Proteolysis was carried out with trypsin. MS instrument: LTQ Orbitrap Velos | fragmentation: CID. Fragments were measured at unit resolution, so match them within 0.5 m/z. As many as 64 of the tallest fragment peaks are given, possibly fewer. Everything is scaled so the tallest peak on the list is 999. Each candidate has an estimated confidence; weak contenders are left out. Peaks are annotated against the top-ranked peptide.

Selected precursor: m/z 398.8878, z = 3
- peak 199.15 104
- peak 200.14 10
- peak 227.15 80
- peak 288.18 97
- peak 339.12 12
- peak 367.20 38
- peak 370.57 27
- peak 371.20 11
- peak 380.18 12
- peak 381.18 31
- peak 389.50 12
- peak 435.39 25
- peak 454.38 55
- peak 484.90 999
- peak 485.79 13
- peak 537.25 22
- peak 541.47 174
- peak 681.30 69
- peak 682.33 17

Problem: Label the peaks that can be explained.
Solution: {"199.15": "a2", "227.15": "b2", "288.18": "y2", "370.57": "y6²⁺", "435.39": "y7²⁺", "454.38": "b8²⁺", "484.90": "y8²⁺", "541.47": "y9²⁺"}

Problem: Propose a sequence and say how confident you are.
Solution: IIVEHAEDIR
Posterior probability: 99%